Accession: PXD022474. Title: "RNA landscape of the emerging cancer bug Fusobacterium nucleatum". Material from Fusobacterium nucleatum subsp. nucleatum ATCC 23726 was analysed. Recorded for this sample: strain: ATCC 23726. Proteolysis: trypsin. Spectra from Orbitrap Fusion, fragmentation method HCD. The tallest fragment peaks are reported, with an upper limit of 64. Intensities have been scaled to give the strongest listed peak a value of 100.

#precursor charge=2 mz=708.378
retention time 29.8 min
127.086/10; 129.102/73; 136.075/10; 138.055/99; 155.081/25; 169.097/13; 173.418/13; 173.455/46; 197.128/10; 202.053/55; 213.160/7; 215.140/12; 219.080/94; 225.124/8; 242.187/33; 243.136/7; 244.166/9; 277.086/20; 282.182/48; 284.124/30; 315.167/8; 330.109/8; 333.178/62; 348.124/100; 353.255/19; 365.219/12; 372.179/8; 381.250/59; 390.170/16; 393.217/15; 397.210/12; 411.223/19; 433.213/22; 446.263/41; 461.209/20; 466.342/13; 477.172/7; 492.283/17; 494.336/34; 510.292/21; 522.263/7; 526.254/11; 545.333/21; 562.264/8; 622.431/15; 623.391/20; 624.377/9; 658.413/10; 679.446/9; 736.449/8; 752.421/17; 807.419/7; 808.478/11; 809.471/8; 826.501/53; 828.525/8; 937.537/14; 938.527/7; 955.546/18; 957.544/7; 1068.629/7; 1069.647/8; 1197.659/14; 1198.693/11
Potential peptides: {"AM[+15.9949]EIEPALVLKGE": 0.99}
Modified residues: oxidation on M2
Calculated mass: 1414.7378 Da
Backbone bonds with an ion: 8 of 12
Precursor neutral mass: 1414.741 Da
Order taken from the database: A1-M2, P6-A7, K11-E13
Peak identities: 155.081 = b2-CH4SO+, 219.080 = b2+, 282.182 = internal PAL, 284.124 = b3-CH4SO+, 315.167 = y3-H2O+, 330.109 = b3-H2O+, 333.178 = y3+, 348.124 = b3+, 372.179 = internal EIE, 381.250 = internal PALV, 390.170 = internal M[+15.9949]EI, 397.210 = b4-CH4SO+, 411.223 = internal IEPA, 433.213 = a4+, 446.263 = y4+, 461.209 = b4+, 494.336 = internal PALVL, 526.254 = b5-CH4SO+, 545.333 = y5+, 622.431 = internal PALVLK, 658.413 = y6+, 808.478 = y8-H2O+, 809.471 = y8-NH3+, 826.501 = y8+, 937.537 = y9-H2O+, 938.527 = y9-NH3+, 955.546 = y9+, 1068.629 = y10+, 1197.659 = y11+